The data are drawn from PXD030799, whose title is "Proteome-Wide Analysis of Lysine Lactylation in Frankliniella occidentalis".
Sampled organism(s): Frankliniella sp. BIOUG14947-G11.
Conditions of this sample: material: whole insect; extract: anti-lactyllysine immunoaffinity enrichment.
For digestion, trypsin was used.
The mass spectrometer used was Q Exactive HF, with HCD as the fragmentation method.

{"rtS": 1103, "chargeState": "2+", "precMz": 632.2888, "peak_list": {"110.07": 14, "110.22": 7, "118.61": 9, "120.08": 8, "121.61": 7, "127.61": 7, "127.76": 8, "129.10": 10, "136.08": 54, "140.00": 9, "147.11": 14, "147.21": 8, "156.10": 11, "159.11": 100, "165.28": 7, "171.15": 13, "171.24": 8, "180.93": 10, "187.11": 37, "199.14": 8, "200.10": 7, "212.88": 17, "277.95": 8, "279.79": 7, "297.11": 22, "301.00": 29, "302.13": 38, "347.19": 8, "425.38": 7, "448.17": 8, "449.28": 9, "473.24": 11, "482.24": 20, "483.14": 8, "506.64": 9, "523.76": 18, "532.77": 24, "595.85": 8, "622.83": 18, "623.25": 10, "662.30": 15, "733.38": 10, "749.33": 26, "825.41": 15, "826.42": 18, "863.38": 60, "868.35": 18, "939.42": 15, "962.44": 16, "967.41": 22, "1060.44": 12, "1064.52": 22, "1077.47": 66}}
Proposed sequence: SVDVNSADEAEK
Chance of being right: 0.99
Mods: none
Elemental formula: C50H82N14O24
Calculated mass: 1262.5626 Da
Matched intensity: 42%
Backbone bonds with an ion: 7 of 11
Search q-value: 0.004
Protein match: Allergen Cr-PI-like (LOC113214392, A0A6J1TCU3)
Neutral mass: 1262.563 Da
Specificity: one end was not made by the enzyme
Annotation:
ion	m/z
y1-18	129.10
y1	147.11
a2	159.11
b2	187.11
b3	302.13
y3	347.19
y6	662.30
y7	749.33
y8	863.38
y9	962.44
y10-17	1060.44
y10	1077.47